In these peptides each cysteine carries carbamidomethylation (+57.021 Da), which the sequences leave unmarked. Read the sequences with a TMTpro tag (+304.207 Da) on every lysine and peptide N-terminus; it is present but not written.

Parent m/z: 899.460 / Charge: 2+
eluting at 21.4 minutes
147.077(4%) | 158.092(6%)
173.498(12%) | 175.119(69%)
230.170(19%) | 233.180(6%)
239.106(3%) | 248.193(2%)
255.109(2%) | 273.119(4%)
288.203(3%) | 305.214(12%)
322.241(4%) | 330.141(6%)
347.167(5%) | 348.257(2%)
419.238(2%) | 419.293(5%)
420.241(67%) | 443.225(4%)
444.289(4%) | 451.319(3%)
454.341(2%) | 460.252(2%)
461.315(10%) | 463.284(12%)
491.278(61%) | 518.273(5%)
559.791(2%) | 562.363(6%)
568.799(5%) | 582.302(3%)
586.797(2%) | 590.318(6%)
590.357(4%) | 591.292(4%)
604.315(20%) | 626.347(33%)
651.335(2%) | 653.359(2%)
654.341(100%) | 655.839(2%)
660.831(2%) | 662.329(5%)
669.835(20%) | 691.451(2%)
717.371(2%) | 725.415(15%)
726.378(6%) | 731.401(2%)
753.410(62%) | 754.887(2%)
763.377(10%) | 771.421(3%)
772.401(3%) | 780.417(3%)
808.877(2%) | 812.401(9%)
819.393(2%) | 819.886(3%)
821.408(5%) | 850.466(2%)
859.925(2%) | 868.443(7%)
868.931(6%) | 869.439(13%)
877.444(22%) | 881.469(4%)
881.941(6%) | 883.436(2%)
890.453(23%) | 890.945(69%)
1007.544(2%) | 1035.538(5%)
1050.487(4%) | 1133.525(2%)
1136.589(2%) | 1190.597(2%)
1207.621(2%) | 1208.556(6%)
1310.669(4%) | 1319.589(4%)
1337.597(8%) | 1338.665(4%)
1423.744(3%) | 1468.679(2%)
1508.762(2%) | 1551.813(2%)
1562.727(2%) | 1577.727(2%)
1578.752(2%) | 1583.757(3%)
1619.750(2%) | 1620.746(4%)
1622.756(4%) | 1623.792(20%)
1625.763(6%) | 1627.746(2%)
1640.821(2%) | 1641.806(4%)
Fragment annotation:
- precursor-17^2, 890.945
- y1, 175.119
- precursor-18^2, 890.453
- b9^2, 604.315
- b13, 1623.792
- b10^2, 669.835
- tag ion, 305.214
- b1, 461.315
- y7, 763.377
- b13^2, 812.401
- y13, 1337.597
- y12, 1208.556
- a2, 562.363
- b11^2, 726.378
- y3-17, 330.141
- y1-17, 158.092
- y3, 347.167
- b7, 1035.538
- b8^2, 568.799
- b7^2, 518.273
- y6, 662.329
- a10, 1310.669
- b10, 1338.665
- y4-17, 443.225
- y10, 1050.487
- b2, 590.357
- y2-17, 273.119
- y5, 591.292
- y13-18, 1319.589
- b9, 1207.621
- b9-17, 1190.597
- b12^2, 754.887
- b8, 1136.589
- a7, 1007.544
- b8-18^2, 559.791
- b4-17, 731.401
- y11-18, 1133.525
- y4, 460.252
- b11-18^2, 717.371
- b10-18^2, 660.831
- b12, 1508.762
First choice: REGTGTETAMIGDR
Est. probability: 99%
Close rivals: none close
Elemental formula: C66[13C]7H125N21[15N]2O27S; Explained intensity: 40%; Species: Rattus norvegicus; Neutral mass: 1796.905 Da

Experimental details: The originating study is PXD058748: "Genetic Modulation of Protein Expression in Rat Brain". The sample analysed here came from Rattus norvegicus. Experimental condition: material: whole brain. enzyme=trypsin. MS/MS on Orbitrap Fusion, fragmentation by HCD.